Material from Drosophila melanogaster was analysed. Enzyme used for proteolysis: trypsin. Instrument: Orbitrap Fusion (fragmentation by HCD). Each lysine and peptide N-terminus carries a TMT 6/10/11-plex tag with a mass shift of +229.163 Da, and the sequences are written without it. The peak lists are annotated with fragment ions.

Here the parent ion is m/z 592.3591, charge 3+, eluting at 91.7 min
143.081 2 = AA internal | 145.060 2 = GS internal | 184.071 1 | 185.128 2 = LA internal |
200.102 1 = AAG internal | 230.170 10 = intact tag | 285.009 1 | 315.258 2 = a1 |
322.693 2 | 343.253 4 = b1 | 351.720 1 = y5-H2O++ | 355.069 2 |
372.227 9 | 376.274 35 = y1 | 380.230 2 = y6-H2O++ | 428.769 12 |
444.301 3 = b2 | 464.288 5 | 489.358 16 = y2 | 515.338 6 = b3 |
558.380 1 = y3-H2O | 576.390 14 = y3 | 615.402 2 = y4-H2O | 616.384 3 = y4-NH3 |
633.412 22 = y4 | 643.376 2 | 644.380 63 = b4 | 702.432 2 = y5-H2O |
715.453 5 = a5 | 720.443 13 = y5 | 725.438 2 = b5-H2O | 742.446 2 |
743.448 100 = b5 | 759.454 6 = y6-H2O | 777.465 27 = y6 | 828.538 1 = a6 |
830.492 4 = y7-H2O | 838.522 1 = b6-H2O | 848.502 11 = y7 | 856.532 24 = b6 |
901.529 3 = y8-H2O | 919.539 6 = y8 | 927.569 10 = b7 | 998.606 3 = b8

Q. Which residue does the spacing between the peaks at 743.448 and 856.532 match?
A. A residue mass of 113.084, that of leucine or isoleucine (L/I), matches the observed gap of 113.084.

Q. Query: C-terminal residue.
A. It is lysine (K).

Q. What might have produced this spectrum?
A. ITAEVLAAGSGSLK
Assignment confidence: 99%

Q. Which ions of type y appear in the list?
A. y1, y2, y3, y4, y5, y6, y7 and y8.

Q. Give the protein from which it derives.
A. GH03305p (Phgdh, Q9VKI8), residues 58 to 71.

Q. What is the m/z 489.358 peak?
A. The peak at m/z 489.358 comes from y2, that is, the last 2 residues (LK), charge 1+.

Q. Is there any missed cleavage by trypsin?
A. No missed cleavages.